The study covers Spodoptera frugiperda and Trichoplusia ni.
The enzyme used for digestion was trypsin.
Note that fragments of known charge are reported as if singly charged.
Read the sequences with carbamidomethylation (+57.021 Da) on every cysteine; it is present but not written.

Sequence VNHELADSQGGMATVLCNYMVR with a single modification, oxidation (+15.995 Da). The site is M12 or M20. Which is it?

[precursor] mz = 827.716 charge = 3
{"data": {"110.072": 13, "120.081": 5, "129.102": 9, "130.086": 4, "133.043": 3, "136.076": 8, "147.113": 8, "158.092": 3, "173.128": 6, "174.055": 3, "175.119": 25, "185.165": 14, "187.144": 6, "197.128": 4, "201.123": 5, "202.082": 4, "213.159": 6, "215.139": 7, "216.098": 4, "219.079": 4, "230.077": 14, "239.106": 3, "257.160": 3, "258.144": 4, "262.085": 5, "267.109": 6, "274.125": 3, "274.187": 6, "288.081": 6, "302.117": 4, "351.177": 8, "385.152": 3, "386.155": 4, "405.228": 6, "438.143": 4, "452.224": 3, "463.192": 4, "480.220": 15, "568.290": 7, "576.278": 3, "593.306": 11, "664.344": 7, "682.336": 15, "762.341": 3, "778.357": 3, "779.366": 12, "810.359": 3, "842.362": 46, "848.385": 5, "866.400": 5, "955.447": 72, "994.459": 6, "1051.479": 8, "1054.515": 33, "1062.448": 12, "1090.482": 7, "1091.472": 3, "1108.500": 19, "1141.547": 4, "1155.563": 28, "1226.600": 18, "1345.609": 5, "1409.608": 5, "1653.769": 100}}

y6 at 842.362, y7 at 955.447 and y8 at 1054.515 will fit M12 but will not fit M20. Assigned site M12: VNHELADSQGGM[+15.9949]ATVLCNYMVR.

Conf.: almost certain, 99%
What each peak is:
immonium H: 110.072
immonium C(cam): 133.043
immonium Y: 136.076
y1-NH3: 158.092
int TV-CO: 173.128
y1: 175.119
int VL-CO: 185.165
int TV: 201.123
int VL: 213.159
int SQ: 216.098
int M[+15.9949]A: 219.079
y2-NH3: 257.160
int GGM[+15.9949]: 262.085
int HE: 267.109
y2: 274.187
b3: 351.177
y3: 405.228
int CNY: 438.143
a4: 452.224
b4-NH3: 463.192
b4: 480.220
y4: 568.290
b5-NH3: 576.278
b5: 593.306
b6: 664.344
y5: 682.336
b7-NH3: 762.341
b7: 779.366
y6: 842.362
b8-H2O: 848.385
b8: 866.400
y7: 955.447
b9: 994.459
b10: 1051.479
y8: 1054.515
b11-H2O: 1090.482
b11-NH3: 1091.472
b11: 1108.500
y9: 1155.563
y10: 1226.600
b14-H2O: 1409.608